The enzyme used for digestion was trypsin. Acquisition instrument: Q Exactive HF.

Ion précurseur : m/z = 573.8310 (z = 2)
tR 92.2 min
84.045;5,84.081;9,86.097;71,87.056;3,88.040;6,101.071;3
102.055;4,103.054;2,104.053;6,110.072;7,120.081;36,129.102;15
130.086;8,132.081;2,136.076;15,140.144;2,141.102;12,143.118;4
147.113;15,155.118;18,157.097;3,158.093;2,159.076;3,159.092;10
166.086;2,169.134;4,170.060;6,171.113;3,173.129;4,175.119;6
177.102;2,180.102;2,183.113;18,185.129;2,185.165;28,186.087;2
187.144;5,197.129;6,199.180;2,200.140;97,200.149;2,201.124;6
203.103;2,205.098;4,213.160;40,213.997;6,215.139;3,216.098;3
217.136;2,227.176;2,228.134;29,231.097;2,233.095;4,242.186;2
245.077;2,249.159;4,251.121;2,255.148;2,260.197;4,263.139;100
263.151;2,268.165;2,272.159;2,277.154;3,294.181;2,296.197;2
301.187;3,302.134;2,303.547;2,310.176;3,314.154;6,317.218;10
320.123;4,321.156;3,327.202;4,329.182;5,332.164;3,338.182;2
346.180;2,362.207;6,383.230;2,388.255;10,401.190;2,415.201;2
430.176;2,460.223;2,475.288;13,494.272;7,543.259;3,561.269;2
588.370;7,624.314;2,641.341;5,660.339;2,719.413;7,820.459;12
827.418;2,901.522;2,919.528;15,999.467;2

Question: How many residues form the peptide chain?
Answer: 11 residues.

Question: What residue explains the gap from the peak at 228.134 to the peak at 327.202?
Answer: They sit 99.068 apart, and that matches valine (V) (residue mass 99.068).

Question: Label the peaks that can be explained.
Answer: y1 at 147.113, y2 at 260.197, y3 at 317.218, y4 at 388.255, y5 at 475.288, y6 at 588.370, y7 at 719.413, y8 at 820.459, y9 at 919.528, b2 at 228.134, b3 at 327.202, y1-H2O at 129.102, y1-NH3 at 130.086, y2-H2O at 242.186, y9-H2O at 901.522, b3-NH3 at 310.176, a1 at 87.056, a2 at 200.140, int SAG at 216.098, int LSA at 272.159, int VTM-H2O at 314.154, int LSAG at 329.182, int VTM at 332.164, int TML at 346.180, Imm-K-NH3 at 84.081, Imm-L/I at 86.097, Imm-M at 104.053

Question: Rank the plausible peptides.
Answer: NIVTMLSAGIK
Match probability: 99%